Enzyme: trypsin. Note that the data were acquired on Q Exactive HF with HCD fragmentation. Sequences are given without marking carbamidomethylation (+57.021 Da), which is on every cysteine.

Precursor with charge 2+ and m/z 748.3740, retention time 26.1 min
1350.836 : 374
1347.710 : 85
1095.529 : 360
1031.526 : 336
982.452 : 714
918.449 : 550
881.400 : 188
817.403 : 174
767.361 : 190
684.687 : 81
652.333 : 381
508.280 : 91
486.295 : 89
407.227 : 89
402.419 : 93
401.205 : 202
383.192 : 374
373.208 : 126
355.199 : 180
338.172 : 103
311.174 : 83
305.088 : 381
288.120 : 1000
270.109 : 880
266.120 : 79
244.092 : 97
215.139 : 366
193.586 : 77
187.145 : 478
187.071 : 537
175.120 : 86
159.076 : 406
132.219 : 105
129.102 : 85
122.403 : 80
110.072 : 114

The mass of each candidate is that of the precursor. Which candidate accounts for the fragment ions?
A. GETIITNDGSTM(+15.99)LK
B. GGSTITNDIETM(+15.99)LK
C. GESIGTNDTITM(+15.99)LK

Answer A: GETIITNDGSTM(+15.99)LK. The number of matched b and y ions is 10 for A, 2 for B and 3 for C.

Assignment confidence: 99%
Annotated peaks: b3 (288.120), b3-H2O (270.109), y9 (982.452), y9-CH4SO (918.449), b2 (187.071), internal TI-CO (187.145), a2 (159.076), y6 (652.333), b4-H2O (383.192), internal TI (215.139), y10 (1095.529), b4 (401.205), y7 (767.361), y8 (881.400), y8-CH4SO (817.403), a4 (373.208), y4 (508.280), y3 (407.227), y1-H2O (129.102)